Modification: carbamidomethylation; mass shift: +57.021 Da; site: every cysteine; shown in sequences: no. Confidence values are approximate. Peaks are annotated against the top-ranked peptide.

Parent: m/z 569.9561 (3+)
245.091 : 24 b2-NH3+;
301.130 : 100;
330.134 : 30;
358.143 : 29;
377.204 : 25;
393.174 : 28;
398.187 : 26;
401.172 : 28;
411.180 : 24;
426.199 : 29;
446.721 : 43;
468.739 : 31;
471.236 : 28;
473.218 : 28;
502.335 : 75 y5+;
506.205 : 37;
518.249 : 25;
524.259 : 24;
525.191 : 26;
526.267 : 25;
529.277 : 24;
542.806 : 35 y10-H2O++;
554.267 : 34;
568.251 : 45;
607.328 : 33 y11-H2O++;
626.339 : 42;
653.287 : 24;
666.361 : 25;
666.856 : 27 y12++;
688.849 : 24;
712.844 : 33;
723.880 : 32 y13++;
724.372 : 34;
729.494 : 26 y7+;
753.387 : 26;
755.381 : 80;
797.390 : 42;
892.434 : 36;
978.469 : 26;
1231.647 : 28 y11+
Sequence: FNNTEEEDKVGGLKK
ID confidence: high
Modified residues: none | Formula: C73H118N20O27 | Theoretical neutral mass: 1706.8475 Da | Bond coverage: 5 of 14

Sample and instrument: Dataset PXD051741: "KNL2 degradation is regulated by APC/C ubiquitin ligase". Species of origin: Arabidopsis thaliana. Enzyme used for proteolysis: trypsin. Acquisition was done on maXis.